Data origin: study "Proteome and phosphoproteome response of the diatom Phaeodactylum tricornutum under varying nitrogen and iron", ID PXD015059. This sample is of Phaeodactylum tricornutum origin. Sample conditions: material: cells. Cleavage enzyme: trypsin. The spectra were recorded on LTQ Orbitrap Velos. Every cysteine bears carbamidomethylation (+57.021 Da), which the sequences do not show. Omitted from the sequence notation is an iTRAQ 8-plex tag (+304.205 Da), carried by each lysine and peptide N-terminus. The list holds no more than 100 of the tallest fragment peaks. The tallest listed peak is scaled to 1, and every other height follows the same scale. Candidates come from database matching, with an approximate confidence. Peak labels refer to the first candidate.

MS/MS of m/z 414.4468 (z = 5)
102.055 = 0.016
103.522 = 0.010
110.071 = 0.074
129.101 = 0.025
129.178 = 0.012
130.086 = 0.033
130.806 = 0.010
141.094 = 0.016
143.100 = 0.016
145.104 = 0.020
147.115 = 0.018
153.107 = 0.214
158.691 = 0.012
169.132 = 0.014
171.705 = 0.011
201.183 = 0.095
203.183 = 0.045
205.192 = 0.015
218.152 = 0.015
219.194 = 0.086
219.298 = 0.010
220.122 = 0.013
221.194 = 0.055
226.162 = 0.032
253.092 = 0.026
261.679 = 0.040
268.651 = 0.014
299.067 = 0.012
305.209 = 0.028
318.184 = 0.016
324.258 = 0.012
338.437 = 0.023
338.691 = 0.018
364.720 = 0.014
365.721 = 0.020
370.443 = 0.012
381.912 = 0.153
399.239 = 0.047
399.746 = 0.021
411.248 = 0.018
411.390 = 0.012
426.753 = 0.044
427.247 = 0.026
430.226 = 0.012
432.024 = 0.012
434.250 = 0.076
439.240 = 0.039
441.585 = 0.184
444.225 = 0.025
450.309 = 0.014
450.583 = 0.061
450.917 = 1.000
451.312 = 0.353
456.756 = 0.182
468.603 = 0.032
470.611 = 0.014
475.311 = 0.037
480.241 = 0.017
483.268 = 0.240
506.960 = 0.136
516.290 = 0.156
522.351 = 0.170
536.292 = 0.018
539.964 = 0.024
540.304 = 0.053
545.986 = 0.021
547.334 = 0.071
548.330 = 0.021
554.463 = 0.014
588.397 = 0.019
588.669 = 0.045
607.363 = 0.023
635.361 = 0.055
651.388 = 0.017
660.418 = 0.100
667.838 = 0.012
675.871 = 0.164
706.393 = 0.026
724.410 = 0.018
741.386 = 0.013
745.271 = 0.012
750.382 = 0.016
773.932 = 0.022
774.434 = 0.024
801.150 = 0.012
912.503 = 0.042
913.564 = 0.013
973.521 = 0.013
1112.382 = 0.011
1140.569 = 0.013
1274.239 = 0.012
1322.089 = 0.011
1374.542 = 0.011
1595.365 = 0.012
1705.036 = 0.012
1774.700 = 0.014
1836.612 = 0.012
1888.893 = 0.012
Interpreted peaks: 451.312 [y1 +K], 226.162 [y1(2+)], 522.351 [y2 +A], 261.679 [y2(2+)], 434.250 [b1 +E], 547.334 [b2 +I], 660.418 [b3 +L], 399.239 [b4(2+) +H], 912.503 [b5 +D], 456.756 [b5(2+)], 675.871 [b10(2+)], 450.917 [b10(3+)], 483.268 [b11(3+) +P], 773.932 [b12(2+) +V], 516.290 [b12(3+)], 539.964 [b13(3+) +A], 253.092 [HD internal], 439.240 [PGRGA internal], 536.292 [PGRGAP internal], 102.055 [immonium E], 110.071 [immonium H], 305.209 [cleaved tag], 774.434 [b12(2+) M+1]
Sequences that fit:
#1 EILHDPGRGAPVAK, probability 0.99
Modified residues: only the fixed ones
Formula: C78[13C]14H154N26[15N]2O25
Mass error: -3.6 ppm
Share of listed intensity explained: 57%
Backbone bonds with an ion: 9 of 13
Neutral mass: 2067.198 Da